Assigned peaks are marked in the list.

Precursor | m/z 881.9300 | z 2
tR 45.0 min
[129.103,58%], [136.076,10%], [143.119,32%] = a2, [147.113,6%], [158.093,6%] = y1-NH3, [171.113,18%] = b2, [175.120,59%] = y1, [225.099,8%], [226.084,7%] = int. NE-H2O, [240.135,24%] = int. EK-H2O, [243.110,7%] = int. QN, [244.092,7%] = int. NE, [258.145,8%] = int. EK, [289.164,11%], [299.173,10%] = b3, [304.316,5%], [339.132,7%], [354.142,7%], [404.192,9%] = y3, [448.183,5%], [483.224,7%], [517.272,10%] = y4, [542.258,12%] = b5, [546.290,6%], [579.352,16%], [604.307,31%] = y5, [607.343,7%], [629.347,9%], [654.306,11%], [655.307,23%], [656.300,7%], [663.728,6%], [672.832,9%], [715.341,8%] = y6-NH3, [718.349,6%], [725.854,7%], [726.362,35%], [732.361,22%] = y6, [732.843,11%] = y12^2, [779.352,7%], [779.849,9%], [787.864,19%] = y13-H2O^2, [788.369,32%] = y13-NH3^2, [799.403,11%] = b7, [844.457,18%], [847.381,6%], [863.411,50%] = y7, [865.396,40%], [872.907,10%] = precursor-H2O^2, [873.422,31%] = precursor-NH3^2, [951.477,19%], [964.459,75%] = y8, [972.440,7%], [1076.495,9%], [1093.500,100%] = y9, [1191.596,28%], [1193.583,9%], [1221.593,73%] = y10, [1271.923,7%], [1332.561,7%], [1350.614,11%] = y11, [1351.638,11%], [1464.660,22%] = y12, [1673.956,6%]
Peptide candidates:
1. GIQNEKETMQSLNDR (confidence 99%)
PTMs: none; Intensity explained: 61%; Bonds covered: 12 of 14; Organism: Homo sapiens; Measured neutral mass: 1761.845 Da; Order taken from the database: G1-I2, N13-D14

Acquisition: Sample species: Homo sapiens. Conditions of this sample: material: colon mucosa biopsy (sigmoid); clinical group: ulcerative colitis (non-inflamed tissue); method: nanoLC C18, Q Exactive Plus, positive DDA, label-free. Fragmentation type: HCD.